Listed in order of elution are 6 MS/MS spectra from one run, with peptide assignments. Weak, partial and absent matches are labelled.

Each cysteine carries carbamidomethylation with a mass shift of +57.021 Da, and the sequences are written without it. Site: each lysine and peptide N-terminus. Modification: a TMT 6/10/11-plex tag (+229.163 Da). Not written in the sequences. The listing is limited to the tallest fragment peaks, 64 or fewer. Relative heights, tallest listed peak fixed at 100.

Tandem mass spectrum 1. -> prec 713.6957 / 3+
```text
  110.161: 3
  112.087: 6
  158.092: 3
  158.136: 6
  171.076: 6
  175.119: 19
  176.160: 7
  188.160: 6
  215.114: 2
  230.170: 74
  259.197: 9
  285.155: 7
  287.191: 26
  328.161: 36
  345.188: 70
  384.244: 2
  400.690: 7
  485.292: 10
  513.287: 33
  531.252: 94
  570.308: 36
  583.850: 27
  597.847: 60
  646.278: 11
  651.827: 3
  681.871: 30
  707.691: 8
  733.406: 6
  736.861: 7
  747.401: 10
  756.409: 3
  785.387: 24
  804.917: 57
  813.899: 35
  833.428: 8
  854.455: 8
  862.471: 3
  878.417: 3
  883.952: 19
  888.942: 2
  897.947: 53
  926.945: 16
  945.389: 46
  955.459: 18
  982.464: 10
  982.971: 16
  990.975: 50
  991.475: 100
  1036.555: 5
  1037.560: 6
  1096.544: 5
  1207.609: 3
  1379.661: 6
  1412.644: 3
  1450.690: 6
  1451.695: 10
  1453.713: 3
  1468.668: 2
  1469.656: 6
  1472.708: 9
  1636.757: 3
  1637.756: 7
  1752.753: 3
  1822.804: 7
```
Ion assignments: 175.119 is y1, 345.188 is y3, 531.252 is y5, 646.278 is y6, 945.389 is y9, 651.827 is y10^2+, 1472.708 is y12, 736.861 is y12^2+, 785.387 is y13^2+, 813.899 is y14^2+, 878.417 is y15^2+, 926.945 is y16^2+, 287.191 is b1, 384.244 is b2, 513.287 is b3, 570.308 is b4, 597.847 is b8^2+, 747.401 is b11^2+, 804.917 is b12^2+, 833.428 is b13^2+, 897.947 is b14^2+, 158.092 is y1-17, 215.114 is y2-17, 328.161 is y3-17, 888.942 is b14-18^2+, 259.197 is a1, 485.292 is a3, 707.691 is precursor-18^3+, 171.076 is int. P[+15.9949]G, 112.087 is Imm-R-17, 230.170 is whole tag
Best candidate: GPEGPP[+15.9949]GKP[+15.9949]GEDGEP[+15.9949]GR
Conf.: 75%
Next best: anything else, 25%
Neutral mass: 2138.065 Da

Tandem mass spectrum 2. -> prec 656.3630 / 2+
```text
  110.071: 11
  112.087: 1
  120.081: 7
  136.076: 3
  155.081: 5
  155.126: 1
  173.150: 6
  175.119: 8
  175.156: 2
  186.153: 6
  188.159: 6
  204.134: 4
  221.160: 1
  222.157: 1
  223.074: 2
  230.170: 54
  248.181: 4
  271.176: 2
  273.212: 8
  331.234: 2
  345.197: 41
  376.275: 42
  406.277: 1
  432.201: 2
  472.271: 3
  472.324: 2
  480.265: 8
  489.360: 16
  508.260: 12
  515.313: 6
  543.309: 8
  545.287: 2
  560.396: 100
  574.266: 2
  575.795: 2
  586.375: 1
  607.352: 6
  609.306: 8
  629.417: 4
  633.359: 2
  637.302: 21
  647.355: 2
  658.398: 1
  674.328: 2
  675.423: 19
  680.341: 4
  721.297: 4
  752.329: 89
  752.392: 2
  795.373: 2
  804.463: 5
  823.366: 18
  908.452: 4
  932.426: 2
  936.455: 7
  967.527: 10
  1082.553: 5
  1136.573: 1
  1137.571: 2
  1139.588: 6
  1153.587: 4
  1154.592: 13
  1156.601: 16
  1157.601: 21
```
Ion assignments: 376.275 is y1, 489.360 is y2, 560.396 is y3, 675.423 is y4, 804.463 is y5, 967.527 is y6, 345.197 is b1, 508.260 is b2, 637.302 is b3, 752.329 is b4, 823.366 is b5, 936.455 is b6, 658.398 is y4-17, 480.265 is a2, 609.306 is a3, 795.373 is a5, 908.452 is a6, 647.355 is precursor-18^2+, 136.076 is Imm-Y, 230.170 is whole tag
Best candidate: DYEN[+0.9840]AIK
Conf.: 99%
PTMs: deamidation on N4; Monoisotopic mass: 1310.7124 Da; Neutral mass: 1310.711 Da; Order not fixed by the main ion series: none

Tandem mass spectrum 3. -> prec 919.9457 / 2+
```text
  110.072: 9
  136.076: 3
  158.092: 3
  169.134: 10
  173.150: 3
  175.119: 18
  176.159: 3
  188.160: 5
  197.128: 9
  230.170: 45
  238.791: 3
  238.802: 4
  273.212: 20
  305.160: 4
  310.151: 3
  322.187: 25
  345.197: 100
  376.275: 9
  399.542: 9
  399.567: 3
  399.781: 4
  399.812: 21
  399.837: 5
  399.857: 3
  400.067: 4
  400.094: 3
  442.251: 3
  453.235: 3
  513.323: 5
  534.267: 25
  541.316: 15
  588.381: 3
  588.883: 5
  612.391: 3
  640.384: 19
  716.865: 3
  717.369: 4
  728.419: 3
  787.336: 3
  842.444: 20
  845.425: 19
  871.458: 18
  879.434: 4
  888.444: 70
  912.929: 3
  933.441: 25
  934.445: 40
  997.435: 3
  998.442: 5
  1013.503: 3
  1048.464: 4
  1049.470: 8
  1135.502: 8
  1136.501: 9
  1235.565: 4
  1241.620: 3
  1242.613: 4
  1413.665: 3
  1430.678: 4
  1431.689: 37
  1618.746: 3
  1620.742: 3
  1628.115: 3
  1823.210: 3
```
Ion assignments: 175.119 is y1, 322.187 is y2, 997.435 is y8, 345.197 is b1, 442.251 is b2, 541.316 is b3, 640.384 is b4, 842.444 is b6, 1013.503 is b8, 1241.620 is b10, 158.092 is y1-17, 305.160 is y2-17, 534.267 is y4-64, 933.441 is y8-64, 1048.464 is y9-64, 1135.502 is y10-64, 513.323 is a3, 612.391 is a4, 230.170 is whole tag, 1136.501 is y10-64 M+1, 1242.613 is b10 M+1
Best candidate: DPVVSN[+0.9840]GNLDM[+15.9949]EFR
Conf.: 95%
PTMs: deamidation on N6 and oxidation on M11; Monoisotopic mass: 1837.8719 Da; Neutral mass: 1837.877 Da; Order not fixed by the main ion series: S5-N6, G7-N8, L9-D10, M11-E12

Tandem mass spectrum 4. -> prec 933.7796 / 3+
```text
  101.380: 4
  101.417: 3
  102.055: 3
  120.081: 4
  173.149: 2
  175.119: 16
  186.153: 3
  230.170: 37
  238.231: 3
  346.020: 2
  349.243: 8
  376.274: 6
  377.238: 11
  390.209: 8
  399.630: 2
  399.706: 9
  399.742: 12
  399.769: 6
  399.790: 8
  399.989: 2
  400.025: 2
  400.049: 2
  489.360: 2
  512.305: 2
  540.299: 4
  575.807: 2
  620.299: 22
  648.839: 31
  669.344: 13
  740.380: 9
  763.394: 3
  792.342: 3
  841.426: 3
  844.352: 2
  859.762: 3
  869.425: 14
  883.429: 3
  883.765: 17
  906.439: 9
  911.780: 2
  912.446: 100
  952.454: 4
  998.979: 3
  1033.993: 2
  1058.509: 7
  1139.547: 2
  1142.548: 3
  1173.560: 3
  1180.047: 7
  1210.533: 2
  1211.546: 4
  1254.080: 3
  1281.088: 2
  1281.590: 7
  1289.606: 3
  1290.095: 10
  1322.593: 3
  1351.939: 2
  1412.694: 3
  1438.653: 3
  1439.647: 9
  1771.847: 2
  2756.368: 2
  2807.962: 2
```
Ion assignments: 175.119 is y1, 390.209 is y3, 620.299 is y5, 792.342 is y7, 648.839 is y9^2+, 1211.546 is y18^2+, 377.238 is b1, 540.299 is b2, 669.344 is b3, 740.380 is b4, 869.425 is b5, 883.429 is y13-17^2+, 952.454 is b6-64, 1438.653 is b10-64, 349.243 is a1, 512.305 is a2, 841.426 is a5, 102.055 is Imm-E, 120.081 is Imm-F, 230.170 is whole tag, 1439.647 is b10-64 M+1
Best candidate: FYEAEM[+15.9949]EELDFKGDTEQSR picked at isotope +1
Conf.: 99%
PTMs: oxidation on M6; Monoisotopic mass: 2797.3158 Da; From protein: Serpin B6 (Serpinb6a, A0ABK0LM84); Species: Rattus norvegicus; Neutral mass: 2798.317 Da (M+1 peak); Order not fixed by the main ion series: M6-D10, F11-K12, G13-D14, T15-E16, Q17-S18

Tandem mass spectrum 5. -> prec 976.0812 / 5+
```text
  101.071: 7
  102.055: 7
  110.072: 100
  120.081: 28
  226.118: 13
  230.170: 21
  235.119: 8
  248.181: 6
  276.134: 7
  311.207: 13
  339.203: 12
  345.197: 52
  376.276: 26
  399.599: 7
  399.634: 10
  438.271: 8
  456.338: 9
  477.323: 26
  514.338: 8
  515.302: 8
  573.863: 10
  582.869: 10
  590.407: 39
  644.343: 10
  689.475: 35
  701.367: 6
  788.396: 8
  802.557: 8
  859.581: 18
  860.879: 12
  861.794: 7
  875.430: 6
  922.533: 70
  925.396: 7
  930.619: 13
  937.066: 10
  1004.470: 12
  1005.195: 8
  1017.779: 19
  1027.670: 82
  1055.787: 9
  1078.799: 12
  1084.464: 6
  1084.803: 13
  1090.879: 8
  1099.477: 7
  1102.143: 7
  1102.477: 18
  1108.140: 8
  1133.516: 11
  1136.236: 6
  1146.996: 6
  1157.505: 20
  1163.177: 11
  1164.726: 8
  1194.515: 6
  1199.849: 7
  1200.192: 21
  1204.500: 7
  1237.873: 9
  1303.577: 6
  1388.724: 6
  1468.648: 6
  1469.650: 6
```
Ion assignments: 376.276 is y1, 477.323 is y2, 590.407 is y3, 689.475 is y4, 802.557 is y5, 859.581 is y6, 930.619 is y7, 1027.670 is y8, 514.338 is y8^2+, 1164.726 is y9, 582.869 is y9^2+, 1136.236 is y28^3+, 345.197 is b1, 515.302 is b3, 644.343 is b4, 701.367 is b5, 788.396 is b6, 875.430 is b7, 1004.470 is b8, 1133.516 is b9, 1468.648 is b12, 860.879 is b14^2+, 925.396 is b15^2+, 1146.996 is b19^2+, 1204.500 is b20^2+, 1084.464 is b27^3+, 1108.140 is b28^3+, 1199.849 is b30^3+, 573.863 is y9-18^2+, 1303.577 is b11-18, 226.118 is int. PAG, 235.119 is int. HP, 276.134 is int. FQ, 339.203 is int. PAGI, 438.271 is int. PAGIV, 101.071 is Imm-Q, 102.055 is Imm-E, 110.072 is Imm-H, 120.081 is Imm-F, 230.170 is whole tag, 1084.803 is b27^3+ M+1, 1200.192 is b30^3+ M+1, 1469.650 is b12 M+1
Best candidate: N[+0.9840]GLEGSSEETSFHDESLQDDRDEIENSAFQIHPAGIVLTK picked at isotope +2
Conf.: 90%
PTMs: deamidation on N1; Monoisotopic mass: 4873.3572 Da; From protein: Nuclear pore complex protein Nup98-Nup96 (Nup98, P49793); Species: Rattus norvegicus; Neutral mass: 4875.370 Da (M+2 peak); Order not fixed by the main ion series: G2-L3, T10-F12, H13-D14, S16-D19, R21-S27, F29-Q30

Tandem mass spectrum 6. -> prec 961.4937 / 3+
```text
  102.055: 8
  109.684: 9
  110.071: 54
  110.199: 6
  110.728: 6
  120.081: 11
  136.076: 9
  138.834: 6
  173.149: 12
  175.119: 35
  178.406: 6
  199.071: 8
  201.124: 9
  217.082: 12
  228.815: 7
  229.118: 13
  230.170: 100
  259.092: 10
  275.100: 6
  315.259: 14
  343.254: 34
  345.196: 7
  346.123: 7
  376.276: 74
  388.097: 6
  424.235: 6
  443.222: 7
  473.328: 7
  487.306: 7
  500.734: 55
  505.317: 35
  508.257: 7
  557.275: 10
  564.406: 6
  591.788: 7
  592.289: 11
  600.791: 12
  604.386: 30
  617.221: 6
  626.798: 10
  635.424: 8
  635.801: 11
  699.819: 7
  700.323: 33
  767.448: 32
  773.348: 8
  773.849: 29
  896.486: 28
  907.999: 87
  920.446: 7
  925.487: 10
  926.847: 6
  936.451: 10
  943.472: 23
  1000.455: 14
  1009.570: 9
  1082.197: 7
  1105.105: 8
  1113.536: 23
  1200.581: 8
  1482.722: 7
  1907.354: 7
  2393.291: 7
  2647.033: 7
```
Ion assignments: 376.276 is y1, 505.317 is y2, 604.386 is y3, 767.448 is y4, 896.486 is y5, 1009.570 is y6, 443.222 is b5^2+, 1000.455 is b6, 500.734 is b6^2+, 1113.536 is b7, 557.275 is b7^2+, 1200.581 is b8, 600.791 is b8^2+, 773.348 is b11^2+, 487.306 is y2-18, 591.788 is b8-18^2+, 699.819 is b10-18^2+, 346.123 is int. SEE, 102.055 is Imm-E, 110.071 is Imm-H, 136.076 is Imm-Y, 230.170 is whole tag, 592.289 is b8-18^2+ M+1, 700.323 is b10-18^2+ M+1, 773.849 is b11^2+ M+1
Best candidate: HM[+15.9949]ELEDISSEEVVELEYVEK picked at isotope +1
Conf.: 80%
Next best: H[+15.9949]MELEDISSEEVVELEYVEK picked at isotope +1, 5%
Positional isomers that this scan does not fully resolve.
From protein: Ribosome biogenesis protein WDR12 (Wdr12, P61480); Species: Rattus norvegicus; Neutral mass: 2881.459 Da (M+1 peak)

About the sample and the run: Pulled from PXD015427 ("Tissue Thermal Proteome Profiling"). Species: Rattus norvegicus. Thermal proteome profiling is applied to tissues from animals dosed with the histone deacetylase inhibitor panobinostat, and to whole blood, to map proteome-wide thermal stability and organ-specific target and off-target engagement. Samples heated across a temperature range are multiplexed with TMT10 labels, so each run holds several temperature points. Protein digestion was performed with trypsin. The instrument in this experiment was Q Exactive; ions were fragmented by HCD.